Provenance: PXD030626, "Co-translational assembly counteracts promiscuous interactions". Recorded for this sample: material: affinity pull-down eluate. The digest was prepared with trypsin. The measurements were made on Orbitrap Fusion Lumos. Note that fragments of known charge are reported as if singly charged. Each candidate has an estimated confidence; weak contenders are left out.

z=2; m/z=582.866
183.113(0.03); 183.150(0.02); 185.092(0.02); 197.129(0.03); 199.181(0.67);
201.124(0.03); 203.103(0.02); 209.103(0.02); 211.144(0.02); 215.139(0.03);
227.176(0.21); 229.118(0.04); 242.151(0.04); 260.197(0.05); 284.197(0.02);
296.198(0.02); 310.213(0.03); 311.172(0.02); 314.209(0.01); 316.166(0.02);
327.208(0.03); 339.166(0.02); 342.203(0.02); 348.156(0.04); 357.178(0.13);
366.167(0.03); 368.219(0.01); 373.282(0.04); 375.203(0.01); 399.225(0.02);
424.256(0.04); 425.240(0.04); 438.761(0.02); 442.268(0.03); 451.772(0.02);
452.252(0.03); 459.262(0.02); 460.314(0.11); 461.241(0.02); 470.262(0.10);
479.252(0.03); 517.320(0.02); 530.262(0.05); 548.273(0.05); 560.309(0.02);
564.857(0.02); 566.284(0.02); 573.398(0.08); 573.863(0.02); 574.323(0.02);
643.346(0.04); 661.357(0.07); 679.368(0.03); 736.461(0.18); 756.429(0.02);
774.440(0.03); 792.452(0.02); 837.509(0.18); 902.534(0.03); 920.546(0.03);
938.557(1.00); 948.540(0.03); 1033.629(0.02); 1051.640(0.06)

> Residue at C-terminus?
Residue: lysine (K).

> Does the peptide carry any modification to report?
The answer is no.

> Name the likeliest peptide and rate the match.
{"LITTYISLLK": "almost certain, 99%"}

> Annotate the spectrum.
183.113 internal IS-H2O | 185.092 internal TT-H2O | 197.129 internal IT-H2O | 199.181 a2 | 201.124 internal IS | 203.103 internal TT | 215.139 internal IT | 227.176 b2 | 260.197 y2 | 296.198 internal ISL-H2O | 310.213 b3-H2O | 314.209 internal ISL | 348.156 internal TTY-H2O | 366.167 internal TTY | 373.282 y3 | 460.314 y4 | 479.252 internal ITTY | 517.320 y9-H2O 2+ | 573.398 y5 | 573.863 precursor-H2O 2+ | 574.323 b5-H2O | 736.461 y6 | 774.440 b7-H2O | 792.452 b7 | 837.509 y7 | 920.546 y8-H2O | 938.557 y8 | 1033.629 y9-H2O | 1051.640 y9

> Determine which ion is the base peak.
m/z 938.557 corresponds to y8, i.e. the last 8 residues (TTYISLLK), charge 1+.